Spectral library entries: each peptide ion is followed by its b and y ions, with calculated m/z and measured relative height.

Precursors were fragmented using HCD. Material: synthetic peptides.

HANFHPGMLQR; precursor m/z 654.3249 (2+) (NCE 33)
  peak 175.119 I=19 = y(1)
  peak 209.103 I=43 = b(2)
  peak 323.146 I=10 = b(3)
  peak 470.215 I=16 = b(4)
  peak 604.324 I=13 = y(5)
  peak 607.274 I=16 = b(5)
  peak 701.376 I=100 = y(6)
  peak 838.435 I=34 = y(7)
  peak 985.504 I=23 = y(8)
  peak 1099.547 I=38 = y(9)

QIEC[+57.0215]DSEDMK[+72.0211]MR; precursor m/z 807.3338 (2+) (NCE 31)
  peak 175.119 I=96 = y(1)
  peak 242.150 I=54 = b(2)
  peak 306.159 I=43 = y(2)
  peak 371.193 I=36 = b(3)
  peak 441.196 I=2 = y(6)^2
  peak 506.276 I=81 = y(3)
  peak 531.223 I=1 = b(4)
  peak 637.316 I=69 = y(4)
  peak 752.343 I=31 = y(5)
  peak 881.386 I=54 = y(6)
  peak 968.418 I=100 = y(7)
  peak 977.352 I=2 = b(8)
  peak 1083.445 I=54 = y(8)
  peak 1108.392 I=3 = b(9)

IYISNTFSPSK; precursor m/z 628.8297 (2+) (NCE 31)
  peak 147.113 I=38 = y(1)
  peak 234.145 I=7 = y(2)
  peak 277.155 I=100 = b(2)
  peak 331.198 I=67 = y(3)
  peak 390.239 I=4 = b(3)
  peak 390.698 I=3 = y(7)^2
  peak 418.230 I=28 = y(4)
  peak 434.214 I=2 = y(8)^2
  peak 565.298 I=16 = y(5)
  peak 572.288 I=6 = y(10)^2
  peak 666.346 I=24 = y(6)
  peak 780.389 I=24 = y(7)
  peak 839.430 I=1 = b(7)
  peak 867.421 I=93 = y(8)
  peak 926.462 I=4 = b(8)
  peak 980.505 I=77 = y(9)
  peak 1023.515 I=1 = b(9)
  peak 1143.568 I=15 = y(10)

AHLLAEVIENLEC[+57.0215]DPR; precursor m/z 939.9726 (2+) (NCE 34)
  peak 175.119 I=20 = y(1)
  peak 209.103 I=50 = b(2)
  peak 272.172 I=100 = y(2)
  peak 322.187 I=49 = b(3)
  peak 435.271 I=10 = b(4)
  peak 506.309 I=9 = b(5)
  peak 635.351 I=10 = b(6)
  peak 734.420 I=7 = b(7)
  peak 1032.442 I=5 = y(8)
  peak 1145.526 I=8 = y(9)
  peak 1244.594 I=9 = y(10)
  peak 1373.637 I=13 = y(11)
  peak 1444.674 I=12 = y(12)
  peak 1557.758 I=12 = y(13)
  peak 1670.842 I=11 = y(14)